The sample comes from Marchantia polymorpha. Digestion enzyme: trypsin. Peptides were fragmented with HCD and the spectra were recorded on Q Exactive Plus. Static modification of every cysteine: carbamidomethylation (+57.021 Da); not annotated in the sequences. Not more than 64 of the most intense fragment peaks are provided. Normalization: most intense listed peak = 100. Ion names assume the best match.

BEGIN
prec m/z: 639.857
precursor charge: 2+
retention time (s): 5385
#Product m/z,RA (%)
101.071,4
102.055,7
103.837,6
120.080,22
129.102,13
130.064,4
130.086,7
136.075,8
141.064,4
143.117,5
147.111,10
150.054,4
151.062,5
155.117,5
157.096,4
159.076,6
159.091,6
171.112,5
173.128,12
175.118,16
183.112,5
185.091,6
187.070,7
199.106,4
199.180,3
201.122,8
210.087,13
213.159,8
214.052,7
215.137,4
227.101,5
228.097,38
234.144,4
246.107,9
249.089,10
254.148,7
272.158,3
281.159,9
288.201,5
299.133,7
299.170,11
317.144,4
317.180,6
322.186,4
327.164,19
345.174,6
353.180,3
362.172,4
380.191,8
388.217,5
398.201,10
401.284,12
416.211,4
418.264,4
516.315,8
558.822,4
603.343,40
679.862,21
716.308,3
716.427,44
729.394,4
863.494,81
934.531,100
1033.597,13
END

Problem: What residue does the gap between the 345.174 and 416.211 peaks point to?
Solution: The spacing of 71.037 matches alanine (A), whose residue mass is 71.037.

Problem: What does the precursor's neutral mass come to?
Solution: That works out to 1277.699 Da: (m/z − 1.00728) × 2.

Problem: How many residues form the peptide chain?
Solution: 12 residues long.

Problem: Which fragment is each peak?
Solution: 175.118 = y1 +R, 288.201 = y2 +L, 401.284 = y3 +I, 516.315 = y4 +D, 603.343 = y5 +S, 716.427 = y6 +I, 863.494 = y7 +F, 934.531 = y8 +A, 1033.597 = y9 +V, 246.107 = b3 +GST, 345.174 = b4 +V, 416.211 = b5 +A, 558.822 = y10-H2O 2+, 228.097 = b3-H2O, 327.164 = b4-H2O, 398.201 = b5-H2O, 317.180 = a4, 388.217 = a5, 143.117 = int VA-CO, 171.112 = int VA, 173.128 = int TV-CO, 183.112 = int TV-H2O, 201.122 = int TV, 254.148 = int TVA-H2O, 272.158 = int TVA, 120.080 = immonium F

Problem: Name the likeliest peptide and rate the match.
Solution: GSTVAFISDILR (0.99)

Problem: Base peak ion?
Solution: The m/z 934.531 peak is y8, meaning the last 8 residues (AFISDILR), charge 1+.